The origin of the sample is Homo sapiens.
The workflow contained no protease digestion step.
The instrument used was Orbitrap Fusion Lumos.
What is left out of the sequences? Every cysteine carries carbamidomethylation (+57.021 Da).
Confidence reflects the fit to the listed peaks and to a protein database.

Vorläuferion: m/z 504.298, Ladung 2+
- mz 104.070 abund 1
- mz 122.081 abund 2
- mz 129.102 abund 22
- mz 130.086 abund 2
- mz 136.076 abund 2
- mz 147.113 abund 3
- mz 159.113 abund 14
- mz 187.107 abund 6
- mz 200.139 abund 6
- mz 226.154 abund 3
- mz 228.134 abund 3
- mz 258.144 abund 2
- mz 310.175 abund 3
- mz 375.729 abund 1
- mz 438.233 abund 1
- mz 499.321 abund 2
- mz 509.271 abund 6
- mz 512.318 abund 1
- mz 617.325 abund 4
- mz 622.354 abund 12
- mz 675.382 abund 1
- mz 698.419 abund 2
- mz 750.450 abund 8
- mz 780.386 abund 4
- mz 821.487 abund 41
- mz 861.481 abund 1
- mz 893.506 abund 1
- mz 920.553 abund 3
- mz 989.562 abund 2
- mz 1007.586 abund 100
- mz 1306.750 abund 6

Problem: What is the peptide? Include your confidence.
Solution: {"SVAKIAQYK": "firm"}

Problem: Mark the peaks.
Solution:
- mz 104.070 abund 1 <?>
- mz 122.081 abund 2 <?>
- mz 129.102 abund 22 <y1-H2O>
- mz 130.086 abund 2 <y1-NH3>
- mz 136.076 abund 2 <immonium Y>
- mz 147.113 abund 3 <y1>
- mz 159.113 abund 14 <a2>
- mz 187.107 abund 6 <b2>
- mz 200.139 abund 6 <int(AK)>
- mz 226.154 abund 3 <?>
- mz 228.134 abund 3 <?>
- mz 258.144 abund 2 <b3>
- mz 310.175 abund 3 <y2>
- mz 375.729 abund 1 <y6^2>
- mz 438.233 abund 1 <y3>
- mz 499.321 abund 2 <b5>
- mz 509.271 abund 6 <y4>
- mz 512.318 abund 1 <?>
- mz 617.325 abund 4 <?>
- mz 622.354 abund 12 <y5>
- mz 675.382 abund 1 <?>
- mz 698.419 abund 2 <b7>
- mz 750.450 abund 8 <y6>
- mz 780.386 abund 4 <?>
- mz 821.487 abund 41 <y7>
- mz 861.481 abund 1 <b8>
- mz 893.506 abund 1 <?>
- mz 920.553 abund 3 <y8>
- mz 989.562 abund 2 <?>
- mz 1007.586 abund 100 <precursor>
- mz 1306.750 abund 6 <?>